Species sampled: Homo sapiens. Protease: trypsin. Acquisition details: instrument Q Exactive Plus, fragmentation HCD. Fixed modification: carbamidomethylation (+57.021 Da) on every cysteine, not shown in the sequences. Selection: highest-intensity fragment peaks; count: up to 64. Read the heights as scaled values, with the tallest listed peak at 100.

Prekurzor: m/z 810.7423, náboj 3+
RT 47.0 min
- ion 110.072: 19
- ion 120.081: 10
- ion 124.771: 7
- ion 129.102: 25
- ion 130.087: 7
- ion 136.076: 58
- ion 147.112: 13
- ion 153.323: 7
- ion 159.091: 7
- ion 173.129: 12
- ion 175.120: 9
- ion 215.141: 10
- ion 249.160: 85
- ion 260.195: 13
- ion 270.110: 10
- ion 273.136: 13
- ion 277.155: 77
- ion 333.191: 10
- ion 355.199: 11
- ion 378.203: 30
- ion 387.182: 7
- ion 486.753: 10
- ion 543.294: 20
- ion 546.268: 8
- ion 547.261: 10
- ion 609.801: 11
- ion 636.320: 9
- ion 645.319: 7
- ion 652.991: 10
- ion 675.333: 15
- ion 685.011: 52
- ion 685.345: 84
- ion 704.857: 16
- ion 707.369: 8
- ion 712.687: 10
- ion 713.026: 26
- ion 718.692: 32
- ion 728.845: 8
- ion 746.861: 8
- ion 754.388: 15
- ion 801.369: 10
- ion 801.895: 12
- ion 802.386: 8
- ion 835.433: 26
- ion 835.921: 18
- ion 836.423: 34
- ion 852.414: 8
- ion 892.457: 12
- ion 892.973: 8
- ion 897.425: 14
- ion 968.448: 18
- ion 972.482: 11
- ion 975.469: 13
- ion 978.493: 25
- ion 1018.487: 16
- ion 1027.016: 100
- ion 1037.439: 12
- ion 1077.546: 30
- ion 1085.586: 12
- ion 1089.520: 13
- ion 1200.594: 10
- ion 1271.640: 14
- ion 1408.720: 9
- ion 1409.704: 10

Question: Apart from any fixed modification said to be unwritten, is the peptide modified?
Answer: No, none to report.

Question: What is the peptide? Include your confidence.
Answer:
- YLTPGDIYVHADLHGATSCVIK (confidence 0.99)

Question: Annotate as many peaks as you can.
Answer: 110.072 H immonium | 129.102 y1-H2O | 130.087 y1-NH3 | 136.076 Y immonium | 147.112 y1 | 215.141 internal LT | 249.160 a2 | 260.195 y2 | 270.110 internal PGD | 277.155 b2 | 378.203 b3 | 486.753 y9++ | 543.294 y10++ | 636.320 y12++ | 685.011 y19+++ | 685.345 y19+++ isotope | 704.857 y13++ | 707.369 y6 | 718.692 y20+++ | 754.388 y14++ | 835.433 y8 | 835.921 y15++ | 836.423 y15++ isotope | 892.457 y16++ | 972.482 y9 | 978.493 y18++ | 1018.487 y19-NH3++ | 1027.016 y19++ | 1077.546 y20++ | 1085.586 y10 | 1200.594 y11 | 1271.640 y12 | 1408.720 y13